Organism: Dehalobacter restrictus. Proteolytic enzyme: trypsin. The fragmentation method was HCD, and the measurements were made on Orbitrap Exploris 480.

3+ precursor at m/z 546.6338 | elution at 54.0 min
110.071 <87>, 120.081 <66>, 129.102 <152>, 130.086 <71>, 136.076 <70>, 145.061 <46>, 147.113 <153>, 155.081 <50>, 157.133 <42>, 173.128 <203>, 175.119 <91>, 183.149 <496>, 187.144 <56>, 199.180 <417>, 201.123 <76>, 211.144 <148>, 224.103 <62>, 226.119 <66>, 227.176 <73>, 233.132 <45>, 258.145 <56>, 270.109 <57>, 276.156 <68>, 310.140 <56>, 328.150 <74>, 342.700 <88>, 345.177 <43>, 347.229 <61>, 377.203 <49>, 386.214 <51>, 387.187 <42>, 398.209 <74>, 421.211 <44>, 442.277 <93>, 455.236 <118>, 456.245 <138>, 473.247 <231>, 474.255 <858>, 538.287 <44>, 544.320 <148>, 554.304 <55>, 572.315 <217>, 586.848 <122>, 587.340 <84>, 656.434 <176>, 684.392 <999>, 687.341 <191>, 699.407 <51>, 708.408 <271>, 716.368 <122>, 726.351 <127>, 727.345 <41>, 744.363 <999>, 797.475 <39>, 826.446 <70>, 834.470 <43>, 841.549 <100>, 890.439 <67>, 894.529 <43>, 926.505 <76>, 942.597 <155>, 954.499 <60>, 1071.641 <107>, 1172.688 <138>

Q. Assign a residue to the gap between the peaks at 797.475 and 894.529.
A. Gap of 97.054 observed, consistent with residue mass 97.053 for proline (P).

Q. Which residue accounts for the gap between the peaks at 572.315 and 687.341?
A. The peaks are 115.026 apart, matching asparagine (N) with deamidation with residue mass 115.027.

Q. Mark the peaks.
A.
* 129.10 = y1-H2O
* 130.09 = y1-NH3
* 147.11 = y1
* 155.08 = int. GP
* 183.15 = int. PI-CO
* 211.14 = int. PI
* 258.15 = y2-H2O
* 270.11 = int. N(deam)GP
* 276.16 = y2
* 310.14 = int. PTE-H2O
* 328.15 = int. PTE
* 342.70 = y6 2+
* 377.20 = y3
* 386.21 = b4
* 421.21 = b9 2+
* 455.24 = b5-H2O
* 456.25 = y4-H2O
* 473.25 = b5
* 474.26 = y4
* 538.29 = int. PLPTE
* 544.32 = a6
* 554.30 = b6-H2O
* 572.32 = b6
* 587.34 = y5
* 684.39 = y6
* 687.34 = b7
* 716.37 = a8
* 726.35 = b8-H2O
* 744.36 = b8
* 797.48 = y7
* 894.53 = y8
* 926.51 = a10
* 954.50 = b10

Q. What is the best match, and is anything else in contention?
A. RTGASVN(deam)GPIPLPTEK
Est. probability: 99%

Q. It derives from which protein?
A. Small ribosomal subunit protein uS10 (rpsJ, A0A857DFQ6), residues 30 to 45.

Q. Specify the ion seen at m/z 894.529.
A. For m/z 894.529, the assignment is y8: the last 8 residues (PIPLPTEK), charge 1+.